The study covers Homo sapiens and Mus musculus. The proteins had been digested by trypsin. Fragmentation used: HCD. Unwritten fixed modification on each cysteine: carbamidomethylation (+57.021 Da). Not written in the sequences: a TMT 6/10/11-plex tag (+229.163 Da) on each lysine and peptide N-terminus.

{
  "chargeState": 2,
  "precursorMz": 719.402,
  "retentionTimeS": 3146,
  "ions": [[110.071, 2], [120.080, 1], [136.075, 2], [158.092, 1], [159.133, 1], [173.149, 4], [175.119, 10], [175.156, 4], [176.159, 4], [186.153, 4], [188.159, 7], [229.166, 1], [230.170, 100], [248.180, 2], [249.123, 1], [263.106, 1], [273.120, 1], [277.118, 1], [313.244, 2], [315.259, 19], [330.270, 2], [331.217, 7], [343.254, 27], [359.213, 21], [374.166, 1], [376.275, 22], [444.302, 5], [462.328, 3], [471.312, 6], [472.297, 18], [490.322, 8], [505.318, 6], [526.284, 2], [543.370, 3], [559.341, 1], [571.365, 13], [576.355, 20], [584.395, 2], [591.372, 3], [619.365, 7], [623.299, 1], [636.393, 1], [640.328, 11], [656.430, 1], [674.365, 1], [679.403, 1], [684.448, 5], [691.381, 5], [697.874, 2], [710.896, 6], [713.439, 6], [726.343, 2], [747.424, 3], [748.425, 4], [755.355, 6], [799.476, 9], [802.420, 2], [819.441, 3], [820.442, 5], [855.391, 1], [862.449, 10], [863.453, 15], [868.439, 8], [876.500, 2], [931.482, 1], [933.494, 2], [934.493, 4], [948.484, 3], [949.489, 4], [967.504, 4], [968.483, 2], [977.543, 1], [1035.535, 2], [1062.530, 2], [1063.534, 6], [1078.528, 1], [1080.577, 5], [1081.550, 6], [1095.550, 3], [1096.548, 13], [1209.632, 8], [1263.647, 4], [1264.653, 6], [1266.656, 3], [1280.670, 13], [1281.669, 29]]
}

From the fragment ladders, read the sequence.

Precursor: m/z 719.402; charge: 2+; neutral mass: 1436.789 Da.

y ladder, read from the C-terminal end, beginning with water plus a proton (19.018):
y1 376.275: +357.257 = K(+229.16)
y2 505.318: +129.043 = E
y3 576.355: +71.037 = A
y4 691.381: +115.026 = D
y5 819.441: +128.060 = Q
y6 948.484: +129.043 = E
y7 1095.550: +147.066 = F
Spacing between the final y ion and MH+: 342.25 = L/I with the terminal +229.16

For the b series, read from the N-terminus and start from a proton (1.007):
b1 343.254: +342.247 = L/I with the terminal +229.16
b2 490.322: +147.068 = F
b3 619.365: +129.043 = E
b4 747.424: +128.059 = Q
b5 862.449: +115.025 = D
b6 933.494: +71.045 = A
b7 1062.530: +129.036 = E
From the final b ion to the full peptide (MH+, water subtracted): 357.26 = K(+229.16)

Result: LFEQDAEK, 1436.792 Da (calculated). Caveat: nothing in these steps tells L from I.

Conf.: secure, 99%
Fragment assignments: cleaved tag at 230.170; b1 at 343.254; y1 at 376.275; y3 at 576.355; a1 at 315.259; b5 at 862.449; b2 at 490.322; b3 at 619.365; p-NH3++ at 710.896; y2 at 505.318; y4 at 691.381; y5 at 819.441; b4 at 747.424; y6 at 948.484; y7 at 1095.550; a2 at 462.328; a3 at 591.372; b6 at 933.494; b7 at 1062.530; y5-NH3 at 802.420; F immonium at 120.080; y7-NH3 at 1078.528